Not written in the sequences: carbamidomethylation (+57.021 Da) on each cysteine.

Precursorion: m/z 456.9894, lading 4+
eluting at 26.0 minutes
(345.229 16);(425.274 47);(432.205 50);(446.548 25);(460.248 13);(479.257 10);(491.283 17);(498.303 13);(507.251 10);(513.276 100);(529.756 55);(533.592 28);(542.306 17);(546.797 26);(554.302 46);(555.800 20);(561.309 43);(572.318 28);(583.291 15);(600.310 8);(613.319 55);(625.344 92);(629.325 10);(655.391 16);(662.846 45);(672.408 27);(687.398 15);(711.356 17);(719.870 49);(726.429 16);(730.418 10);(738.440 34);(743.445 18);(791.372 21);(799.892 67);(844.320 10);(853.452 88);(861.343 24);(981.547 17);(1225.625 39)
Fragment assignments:
554.302,y4
625.344,y5
853.452,y7
981.547,y8
491.283,y8²⁺
555.800,y9²⁺
1225.625,y10
613.319,y10²⁺
662.846,y11²⁺
719.870,y12²⁺
799.892,y13²⁺
533.592,y13³⁺
600.310,b5
546.797,y9-H2O²⁺
711.356,y12-NH3²⁺
791.372,y13-NH3²⁺
583.291,b5-NH3
Peptide candidates:
- IICNVDEKDIAEHLR [near certain]
PTMs: only the fixed ones
Formula: C77H129N23O26S
Precursor error: +4.7 ppm
Explained intensity: 52%
Bond coverage: 9 of 14
Observed mass: 1823.928 Da

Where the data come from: The sample material stems from Arabidopsis thaliana. In vivo substrate trapping of the chloroplast chaperone CLPC1 in Arabidopsis thaliana. Rosette leaf extracts from plants expressing STREPII-tagged CLPC1 wild type or a Walker B trap mutant were affinity purified and analysed by gel-slice LC-MS/MS to find enriched interactors. Recorded for this sample: material: rosette leaf, StrepTactin affinity eluate. The proteins had been digested by trypsin. Mass spectrometer used: Q Exactive.